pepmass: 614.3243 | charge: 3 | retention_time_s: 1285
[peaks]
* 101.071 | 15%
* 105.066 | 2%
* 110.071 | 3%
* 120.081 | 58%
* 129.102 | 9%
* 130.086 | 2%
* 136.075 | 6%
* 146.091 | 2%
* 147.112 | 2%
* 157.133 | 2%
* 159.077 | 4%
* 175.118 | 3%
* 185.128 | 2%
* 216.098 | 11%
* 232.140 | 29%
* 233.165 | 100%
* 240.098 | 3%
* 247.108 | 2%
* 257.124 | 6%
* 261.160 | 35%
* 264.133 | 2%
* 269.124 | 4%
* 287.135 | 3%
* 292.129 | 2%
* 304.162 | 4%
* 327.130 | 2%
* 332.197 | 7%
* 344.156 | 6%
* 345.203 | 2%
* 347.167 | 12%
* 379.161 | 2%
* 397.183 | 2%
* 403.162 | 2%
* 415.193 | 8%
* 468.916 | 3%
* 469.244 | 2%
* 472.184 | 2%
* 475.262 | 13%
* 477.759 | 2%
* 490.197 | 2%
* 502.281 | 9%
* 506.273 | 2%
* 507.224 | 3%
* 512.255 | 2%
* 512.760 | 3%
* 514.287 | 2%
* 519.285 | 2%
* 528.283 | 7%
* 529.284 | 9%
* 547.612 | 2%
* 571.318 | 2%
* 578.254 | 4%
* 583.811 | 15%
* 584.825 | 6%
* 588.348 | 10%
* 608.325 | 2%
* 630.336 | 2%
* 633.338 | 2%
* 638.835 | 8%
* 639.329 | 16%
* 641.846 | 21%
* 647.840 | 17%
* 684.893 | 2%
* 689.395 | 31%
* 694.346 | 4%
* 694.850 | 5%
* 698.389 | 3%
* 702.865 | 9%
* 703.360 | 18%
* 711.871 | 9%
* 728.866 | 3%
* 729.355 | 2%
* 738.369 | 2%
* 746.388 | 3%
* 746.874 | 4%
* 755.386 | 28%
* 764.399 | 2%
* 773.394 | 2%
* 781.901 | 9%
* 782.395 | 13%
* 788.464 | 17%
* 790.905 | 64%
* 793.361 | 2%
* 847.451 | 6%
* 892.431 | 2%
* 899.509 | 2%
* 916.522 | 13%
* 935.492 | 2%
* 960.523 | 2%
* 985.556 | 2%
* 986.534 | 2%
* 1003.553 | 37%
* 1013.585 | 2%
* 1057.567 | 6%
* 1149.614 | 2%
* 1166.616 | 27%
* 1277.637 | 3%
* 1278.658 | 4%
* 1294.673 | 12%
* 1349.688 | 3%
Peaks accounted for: 175.118 = y1 | 232.140 = y2 | 347.167 = y3 | 475.262 = y4 | 588.348 = y5 | 689.395 = y6 | 345.203 = y6^2 | 788.464 = y7 | 916.522 = y8 | 1003.553 = y9 | 502.281 = y9^2 | 1166.616 = y10 | 583.811 = y10^2 | 1294.673 = y11 | 647.840 = y11^2 | 711.871 = y12^2 | 755.386 = y13^2 | 790.905 = y14^2 | 847.451 = y15^2 | 261.160 = b2 | 332.197 = b3 | 571.318 = y5-NH3 | 986.534 = y9-NH3 | 1277.637 = y11-NH3 | 638.835 = y11-H2O^2 | 639.329 = y11-NH3^2 | 702.865 = y12-H2O^2 | 703.360 = y12-NH3^2 | 746.388 = y13-H2O^2 | 746.874 = y13-NH3^2 | 781.901 = y14-H2O^2 | 782.395 = y14-NH3^2 | 233.165 = a2 | 608.325 = prec-H2O^3 | 157.133 = IA-CO internal | 159.077 = AS internal | 185.128 = IA internal | 216.098 = SQ internal | 257.124 = QQ internal | 264.133 = QY-CO internal | 269.124 = ASQ-H2O internal | 287.135 = ASQ internal | 292.129 = QY internal | 344.156 = SQQ internal | 379.161 = QYS internal | 415.193 = ASQQ internal | 101.071 = Imm-Q | 120.081 = Imm-F | 136.075 = Imm-Y
Best hit: FIASQQYSQVTLKDGR - 99%
PTMs: none
Molecular formula: C81H129N23O26
Calculated mass: 1839.9479 Da
Explained intensity: 81%
Bonds covered: 15 of 15
Order not shown by the fragments: none

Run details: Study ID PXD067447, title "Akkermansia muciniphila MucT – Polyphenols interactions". Sample organism: Akkermansia muciniphila ATCC BAA-835. The sample: strain: MucT (ATCC BAA-835); material: cells; medium: basal medium; treatment: vehicle control; time: 21 h. Protease: trypsin. The measurements used Orbitrap Exploris 480 as the mass spectrometer and HCD for fragmentation.